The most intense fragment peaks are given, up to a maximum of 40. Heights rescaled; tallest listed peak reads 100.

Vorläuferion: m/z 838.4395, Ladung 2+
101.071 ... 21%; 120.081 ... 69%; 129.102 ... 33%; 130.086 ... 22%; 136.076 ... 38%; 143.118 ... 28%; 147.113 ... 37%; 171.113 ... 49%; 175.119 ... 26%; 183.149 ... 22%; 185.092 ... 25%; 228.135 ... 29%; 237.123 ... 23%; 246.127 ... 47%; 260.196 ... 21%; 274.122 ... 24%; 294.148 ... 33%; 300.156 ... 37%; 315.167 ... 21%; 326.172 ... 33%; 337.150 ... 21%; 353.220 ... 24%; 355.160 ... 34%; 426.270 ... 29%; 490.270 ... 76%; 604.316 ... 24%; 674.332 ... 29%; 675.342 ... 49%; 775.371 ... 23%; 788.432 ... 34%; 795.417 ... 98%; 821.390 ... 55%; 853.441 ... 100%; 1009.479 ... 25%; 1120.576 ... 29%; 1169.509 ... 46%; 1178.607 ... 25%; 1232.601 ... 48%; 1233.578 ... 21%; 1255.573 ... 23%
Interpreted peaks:
ion	m/z
y4+	490.270
Imm-F	120.081
y6+	675.342
b2+	171.113
b3+	300.156
y1+	147.113
y7+	788.432
y1-H2O+	129.102
y2+	294.148
y4-CH4SO+	426.270
a2+	143.118
y5+	604.316
b7+	775.371
y1-NH3+	130.086
Imm-Q	101.071
Interpretation: AVEFAEQLLANPVM(ox)K, probability 99%
Modified residues: oxidation on M14; Chemical formula: C75H122N18O23S; Theoretical neutral mass: 1674.8651 Da; Neutral mass: 1674.864 Da

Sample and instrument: The proteins underwent trypsin digestion. The spectra were recorded with HCD fragmentation.